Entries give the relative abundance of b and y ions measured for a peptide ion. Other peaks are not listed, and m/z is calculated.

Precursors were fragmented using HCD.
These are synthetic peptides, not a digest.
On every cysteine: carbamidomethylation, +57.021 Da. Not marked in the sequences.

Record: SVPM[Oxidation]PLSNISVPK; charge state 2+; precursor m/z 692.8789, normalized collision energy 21
(187.11,9) = b2
(244.17,21) = y2
(284.16,1) = b3
(343.23,1) = y3
(430.27,1) = y4
(431.20,7) = b4
(477.78,1) = y9++
(528.25,2) = b5
(551.30,2) = y10++
(599.83,999) = y11++
(641.33,1) = b6
(649.36,1) = y12++
(657.39,1) = y6
(728.36,1) = b7
(744.43,3) = y7
(857.51,1) = y8
(954.56,37) = y9
(1042.52,1) = b10
(1101.60,2) = y10
(1141.59,5) = b11
(1198.65,14) = y11
(1238.64,1) = b12

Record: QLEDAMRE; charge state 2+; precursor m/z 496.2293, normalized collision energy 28
(148.06,47) = y1
(242.15,81) = b2
(253.62,25) = y4++
(304.16,261) = y2
(311.14,7) = y5++
(371.19,32) = b3
(375.66,8) = y6++
(422.70,222) = b7++
(432.20,7) = y7++
(435.20,349) = y3
(506.24,688) = y4
(557.26,6) = b5
(621.27,833) = y5
(688.30,4) = b6
(750.31,999) = y6
(863.39,129) = y7

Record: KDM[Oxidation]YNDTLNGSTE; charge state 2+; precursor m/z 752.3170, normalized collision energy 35
(148.06,631) = y1
(244.13,79) = b2
(249.11,999) = y2
(336.14,36) = y3
(391.16,77) = b3
(392.15,31) = b6++
(442.68,97) = b7++
(507.20,44) = y5
(554.23,116) = b4
(584.75,123) = b10++
(668.27,113) = b5
(783.30,238) = b6
(884.35,227) = b7
(997.43,259) = b8
(1111.47,103) = b9
(1168.49,30) = b10
(1255.53,23) = b11

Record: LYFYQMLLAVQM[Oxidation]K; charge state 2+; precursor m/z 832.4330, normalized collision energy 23
(147.11,134) = y1
(277.15,895) = b2
(294.15,298) = y2
(422.21,697) = y3
(424.22,571) = b3
(521.28,611) = y4
(539.29,36) = y9++
(587.29,158) = b4
(592.31,999) = y5
(620.83,70) = y10++
(694.36,227) = y11++
(705.40,701) = y6
(715.34,184) = b5
(775.89,47) = y12++
(818.48,580) = y7
(846.39,259) = b6
(949.52,738) = y8
(959.47,306) = b7
(1072.55,247) = b8
(1077.58,501) = y9
(1143.59,208) = b9
(1240.64,492) = y10
(1242.66,252) = b10
(1387.71,401) = y11
(1517.75,35) = b12

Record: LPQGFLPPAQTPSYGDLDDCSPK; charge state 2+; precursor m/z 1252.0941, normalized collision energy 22
(244.17,30) = y2
(339.20,13) = b3
(491.23,85) = y4
(543.29,123) = b5
(606.26,53) = y5
(656.38,999) = b6
(721.28,11) = y6
(753.43,58) = b7
(834.37,40) = y7
(921.52,31) = b9
(924.41,505) = y17++
(980.95,75) = y18++
(1006.41,41) = y9
(1049.58,87) = b10
(1083.00,50) = y20++
(1147.03,95) = y21++
(1150.63,102) = b11
(1195.55,61) = y22++
(1353.56,148) = y12
(1454.61,100) = y13
(1497.77,19) = b14
(1582.67,17) = y14
(1669.82,34) = b16
(1750.76,38) = y16
(1847.81,590) = y17
(1960.90,15) = y18